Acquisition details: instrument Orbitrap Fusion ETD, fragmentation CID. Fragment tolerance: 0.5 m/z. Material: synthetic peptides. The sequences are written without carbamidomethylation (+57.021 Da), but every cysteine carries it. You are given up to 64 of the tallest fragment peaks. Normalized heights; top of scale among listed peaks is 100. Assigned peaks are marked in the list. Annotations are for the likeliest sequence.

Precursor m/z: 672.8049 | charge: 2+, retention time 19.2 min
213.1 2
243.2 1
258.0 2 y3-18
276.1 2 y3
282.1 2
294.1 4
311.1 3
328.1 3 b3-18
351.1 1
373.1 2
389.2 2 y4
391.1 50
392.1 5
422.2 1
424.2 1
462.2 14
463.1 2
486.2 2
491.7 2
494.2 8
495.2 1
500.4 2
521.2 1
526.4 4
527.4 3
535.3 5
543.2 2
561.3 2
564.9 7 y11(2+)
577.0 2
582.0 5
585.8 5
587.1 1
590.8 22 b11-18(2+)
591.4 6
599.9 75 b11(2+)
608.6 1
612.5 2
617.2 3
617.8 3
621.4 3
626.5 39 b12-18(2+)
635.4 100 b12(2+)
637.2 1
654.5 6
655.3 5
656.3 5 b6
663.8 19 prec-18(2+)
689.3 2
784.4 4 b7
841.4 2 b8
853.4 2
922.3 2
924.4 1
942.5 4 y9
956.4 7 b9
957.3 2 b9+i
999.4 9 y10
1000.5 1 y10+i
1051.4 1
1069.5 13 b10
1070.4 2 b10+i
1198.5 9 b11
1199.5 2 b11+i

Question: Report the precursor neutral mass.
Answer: The neutral mass is 1343.595 Da, from (m/z − 1.00728) × 2.

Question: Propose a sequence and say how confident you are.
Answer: DTEGPRQGDLEAG
Confidence: very strong, 99%
Competing matches: n/a